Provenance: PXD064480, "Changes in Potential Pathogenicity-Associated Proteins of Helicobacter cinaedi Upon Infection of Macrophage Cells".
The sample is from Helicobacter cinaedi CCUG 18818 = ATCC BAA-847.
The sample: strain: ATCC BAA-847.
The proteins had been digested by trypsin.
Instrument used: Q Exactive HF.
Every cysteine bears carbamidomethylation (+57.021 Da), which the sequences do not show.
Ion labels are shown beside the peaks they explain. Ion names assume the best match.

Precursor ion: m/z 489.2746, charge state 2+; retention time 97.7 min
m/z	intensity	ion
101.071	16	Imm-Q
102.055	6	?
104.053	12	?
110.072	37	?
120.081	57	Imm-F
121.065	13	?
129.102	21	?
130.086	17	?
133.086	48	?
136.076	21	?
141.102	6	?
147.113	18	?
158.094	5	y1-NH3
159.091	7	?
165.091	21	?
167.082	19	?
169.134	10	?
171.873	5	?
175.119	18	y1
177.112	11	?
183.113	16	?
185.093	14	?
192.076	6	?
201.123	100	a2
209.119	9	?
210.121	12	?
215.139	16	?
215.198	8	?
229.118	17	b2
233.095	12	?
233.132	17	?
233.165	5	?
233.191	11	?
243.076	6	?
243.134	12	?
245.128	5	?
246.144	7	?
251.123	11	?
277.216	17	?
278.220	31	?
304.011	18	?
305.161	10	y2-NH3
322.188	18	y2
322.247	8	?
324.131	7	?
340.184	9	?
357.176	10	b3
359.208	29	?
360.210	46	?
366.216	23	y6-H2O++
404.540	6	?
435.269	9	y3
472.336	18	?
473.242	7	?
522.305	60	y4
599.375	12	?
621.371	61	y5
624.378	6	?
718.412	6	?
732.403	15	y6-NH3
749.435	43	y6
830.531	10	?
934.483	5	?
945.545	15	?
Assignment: DLQVSIFR (prob. 99%)
Monoisotopic mass: 976.5342 Da | Matched intensity: 40% | Order taken from the database: D1-L2